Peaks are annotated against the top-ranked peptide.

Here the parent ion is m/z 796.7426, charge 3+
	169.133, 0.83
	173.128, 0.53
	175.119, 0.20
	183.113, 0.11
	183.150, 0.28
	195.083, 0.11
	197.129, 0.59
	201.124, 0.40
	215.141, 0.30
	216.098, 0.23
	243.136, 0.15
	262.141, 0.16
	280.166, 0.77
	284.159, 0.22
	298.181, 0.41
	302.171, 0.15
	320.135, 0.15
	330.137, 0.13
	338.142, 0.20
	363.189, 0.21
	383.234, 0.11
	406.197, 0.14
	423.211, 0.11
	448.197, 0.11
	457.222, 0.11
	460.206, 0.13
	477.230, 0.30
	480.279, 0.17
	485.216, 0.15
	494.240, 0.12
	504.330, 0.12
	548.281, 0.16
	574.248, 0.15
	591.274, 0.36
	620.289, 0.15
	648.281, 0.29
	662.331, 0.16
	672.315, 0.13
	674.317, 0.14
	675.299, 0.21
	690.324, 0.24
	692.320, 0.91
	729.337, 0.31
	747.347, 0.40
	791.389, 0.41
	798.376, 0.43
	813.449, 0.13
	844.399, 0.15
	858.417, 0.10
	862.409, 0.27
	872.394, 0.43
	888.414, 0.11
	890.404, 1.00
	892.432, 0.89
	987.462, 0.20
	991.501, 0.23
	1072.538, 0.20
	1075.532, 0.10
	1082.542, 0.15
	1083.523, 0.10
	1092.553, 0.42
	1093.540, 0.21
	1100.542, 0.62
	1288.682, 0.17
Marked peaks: 262.14 [y2] | 363.19 [y3] | 477.23 [y4] | 591.27 [y5] | 692.32 [y6] | 791.39 [y7] | 892.43 [y8] | 991.50 [y9] | 1092.55 [y10] | 1288.68 [y12] | 243.14 [b2] | 406.20 [b3] | 690.32 [b5] | 747.35 [b6] | 890.40 [b7] | 987.46 [b8] | 1100.54 [b9] | 460.21 [y4-NH3] | 574.25 [y5-NH3] | 674.32 [y6-H2O] | 675.30 [y6-NH3] | 1075.53 [y10-NH3] | 672.32 [b5-H2O] | 729.34 [b6-H2O] | 872.39 [b7-H2O] | 1082.54 [b9-H2O] | 215.14 [a2] | 662.33 [a5] | 862.41 [a7] | 169.13 [PV-CO internal] | 173.13 [VT-CO internal] | 183.11 [VT-H2O internal] | 197.13 [PV internal] | 201.12 [VT internal] | 216.10 [TN internal] | 284.16 [TVT-H2O internal] | 302.17 [TVT internal] | 448.20 [YFH internal] | 485.22 [FHGE[+14.0157] internal]
Candidate: EIYFHGE[+14.0157]PIPVTVTVTNNTDK (90%)
PTMs: methylation on E7 | Molecular formula: C108H166N26O35 | Monoisotopic mass: 2387.2009 Da | Precursor error: +2.1 ppm | From protein: S-arrestin (Sag, P20443) | Taxon: Mus musculus | Measured neutral mass: 2387.206 Da | Order not fixed by the main ion series: E1-I2, F4-H5, P10-V11, D20-K21

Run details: Source organism: Mus musculus. Recorded for this sample: strain: C57BL/6J; material: retina; extract: global proteome (no glycan enrichment). The enzyme used for digestion was trypsin. Measured on LTQ Orbitrap Velos (HCD).